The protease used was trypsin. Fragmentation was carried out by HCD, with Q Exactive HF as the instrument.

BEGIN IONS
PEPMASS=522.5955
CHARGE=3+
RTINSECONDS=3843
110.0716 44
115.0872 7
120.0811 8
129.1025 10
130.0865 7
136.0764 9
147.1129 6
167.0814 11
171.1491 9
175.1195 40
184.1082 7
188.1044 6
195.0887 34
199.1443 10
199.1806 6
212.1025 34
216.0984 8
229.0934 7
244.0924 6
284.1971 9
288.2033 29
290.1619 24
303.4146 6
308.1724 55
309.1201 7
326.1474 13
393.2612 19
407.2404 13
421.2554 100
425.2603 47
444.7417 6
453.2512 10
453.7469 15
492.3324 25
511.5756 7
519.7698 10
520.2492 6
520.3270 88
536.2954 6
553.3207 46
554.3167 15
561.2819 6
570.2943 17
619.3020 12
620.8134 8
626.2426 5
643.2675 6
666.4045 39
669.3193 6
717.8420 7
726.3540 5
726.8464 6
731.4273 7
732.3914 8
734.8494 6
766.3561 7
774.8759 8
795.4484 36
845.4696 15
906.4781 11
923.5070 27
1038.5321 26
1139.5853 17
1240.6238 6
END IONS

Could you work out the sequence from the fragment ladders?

The 3+ precursor ion, m/z 522.5955, has neutral mass 1564.765 Da.

With water plus a proton (19.018) as the starting point, the y ladder from the C-terminus reads:
y1 175.1195: +156.1017 = R
y2 288.2033: +113.0838 = L/I
y3 425.2603: +137.0570 = H
y4 553.3207: +128.0604 = Q
y5 666.4045: +113.0838 = L/I
y6 795.4484: +129.0439 = E
y7 923.5070: +128.0586 = Q
y8 1038.5321: +115.0251 = D
y9 1139.5853: +101.0532 = T
y10 1240.6238: +101.0385 = T
The last y ion falls 325.15 short of MH+, which corresponds to a gap (residues unknown)

The b series is read from the N-terminus and starts from a proton (1.007):
b2 212.1025: +211.0952 = perhaps N + P (order unknown)
b3 326.1474: +114.0449 = N
b ion 643.2675: +317.1201 = perhaps M + W (order unknown)

Together the steps give (211.0952 Da)NTTDQELQHLR, with each open stretch written as its mass. I and L are not distinguished.

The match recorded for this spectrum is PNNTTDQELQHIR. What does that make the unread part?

Gap 211.0952 -> PN (211.096)
The whole peptide comes to 1564.759 Da, against 1564.765 measured.

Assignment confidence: 99%
Peaks accounted for:
110.0716  imm H
175.1195  y1
184.1082  a2
188.1044  int. NT-CO
212.1025  b2
216.0984  int. NT
229.0934  int. NN
244.0924  int. DQ
288.2033  y2
309.1201  b3-NH3
326.1474  b3
425.2603  y3
453.2512  y7-H2O(2+)
453.7469  y7-NH3(2+)
519.7698  y8(2+)
536.2954  y4-NH3
553.3207  y4
561.2819  y9-H2O(2+)
570.2943  y9(2+)
620.8134  y10(2+)
626.2426  b6-NH3
643.2675  b6
666.4045  y5
669.3193  y11-NH3(2+)
726.3540  y12-NH3(2+)
795.4484  y6
906.4781  y7-NH3
923.5070  y7
1038.5321  y8
1139.5853  y9
1240.6238  y10